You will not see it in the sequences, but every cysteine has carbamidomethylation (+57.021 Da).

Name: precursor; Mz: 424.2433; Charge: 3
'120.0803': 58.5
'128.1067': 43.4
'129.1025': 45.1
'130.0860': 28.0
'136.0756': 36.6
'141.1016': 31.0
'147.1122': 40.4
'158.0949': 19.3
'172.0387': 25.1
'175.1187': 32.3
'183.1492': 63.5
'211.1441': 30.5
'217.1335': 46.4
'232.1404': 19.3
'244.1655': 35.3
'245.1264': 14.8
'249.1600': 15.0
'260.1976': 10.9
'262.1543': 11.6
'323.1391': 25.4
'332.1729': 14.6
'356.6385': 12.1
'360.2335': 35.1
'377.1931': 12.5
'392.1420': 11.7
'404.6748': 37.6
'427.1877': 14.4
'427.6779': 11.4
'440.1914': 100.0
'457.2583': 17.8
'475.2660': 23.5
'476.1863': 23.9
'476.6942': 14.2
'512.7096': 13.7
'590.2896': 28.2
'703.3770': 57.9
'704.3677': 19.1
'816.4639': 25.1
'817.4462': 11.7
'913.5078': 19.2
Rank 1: LPFPIIDDKGR (0.99)
PTMs: none
Molecular formula: C59H95N15O16
Monoisotopic mass: 1269.7081 Da
Error: -0.0 ppm
Bond coverage: 9 of 10
Source protein: Peroxiredoxin-6 (Prdx6, O08709)
Precursor neutral mass: 1269.708 Da
Order not fixed by the main ion series: L1-P2
Assigned peaks:
y1: 175.1187
y2: 232.1404
y3: 360.2335
y4: 475.2660
y5: 590.2896
y6: 703.3770
y7: 816.4639
y8: 913.5078
y8 2+: 457.2583
b2: 211.1441
y1-NH3: 158.0949
a2: 183.1492
F immonium: 120.0803

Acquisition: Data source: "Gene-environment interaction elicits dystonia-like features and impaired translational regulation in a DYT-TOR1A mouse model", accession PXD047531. The sample comes from Mus musculus. The study tests whether a peripheral nerve crush injury triggers dystonia-like movement in mice carrying the DYT-TOR1A knock-in mutation, compared with wild-type mice. Cortex, striatum and cerebellum from injured and naive animals were profiled by proteomics as part of a multi-omic analysis. Recorded for this sample: material: cerebral cortex; treatment: naive (no nerve injury); fraction: 5. Proteins were digested with trypsin. Spectra from Orbitrap Fusion, fragmentation method HCD.